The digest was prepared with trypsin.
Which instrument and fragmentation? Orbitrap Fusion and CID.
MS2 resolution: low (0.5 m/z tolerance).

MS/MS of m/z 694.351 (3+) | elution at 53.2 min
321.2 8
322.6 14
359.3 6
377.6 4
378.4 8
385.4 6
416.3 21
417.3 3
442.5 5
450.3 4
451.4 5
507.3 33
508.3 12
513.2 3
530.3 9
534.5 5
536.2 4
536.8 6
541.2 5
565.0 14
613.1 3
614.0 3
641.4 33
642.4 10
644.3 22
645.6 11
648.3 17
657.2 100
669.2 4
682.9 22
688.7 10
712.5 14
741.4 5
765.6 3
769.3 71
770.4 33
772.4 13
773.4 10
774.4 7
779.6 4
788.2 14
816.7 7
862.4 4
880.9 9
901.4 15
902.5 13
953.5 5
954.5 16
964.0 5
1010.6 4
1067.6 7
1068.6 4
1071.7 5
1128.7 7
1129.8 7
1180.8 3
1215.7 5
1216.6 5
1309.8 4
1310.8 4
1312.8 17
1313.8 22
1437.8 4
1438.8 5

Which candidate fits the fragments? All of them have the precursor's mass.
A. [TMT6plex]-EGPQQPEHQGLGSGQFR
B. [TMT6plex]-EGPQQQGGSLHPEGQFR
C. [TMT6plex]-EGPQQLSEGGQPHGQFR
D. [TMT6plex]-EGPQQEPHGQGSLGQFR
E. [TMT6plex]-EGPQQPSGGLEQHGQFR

E; [TMT6plex]-EGPQQPSGGLEQHGQFR. Counting the matched b and y ions gives 16 for A, 17 for B, 18 for C, 15 for D and 29 for E.

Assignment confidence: confident, 99%
Peak annotations: b4^2 at 321.2, y5^2 at 322.6, b1 at 359.3, b2 at 416.3, b2 13C at 417.3, y3 at 450.3, y7^2 at 451.4, y4 at 507.3, y4 13C at 508.3, b3 at 513.2, b9^2 at 534.5, y10^2 at 565.0, b4 at 641.4, b4 13C at 642.4, y5 at 644.3, y12-NH3^2 or y12-H2O^2 at 648.3, y12^2 at 657.2, precursor-H2O^3 at 688.7, a5 at 741.4, b5 at 769.3, b5 13C at 770.4, y6 at 772.4, b13^2 at 788.2, b15^2 at 880.9, y7 at 901.4, b7 at 953.5, b8 at 1010.6, b9 at 1067.6, b9 13C at 1068.6, y9 at 1071.7, y10 at 1128.7, y11 at 1215.7, y12 at 1312.8, b12 at 1437.8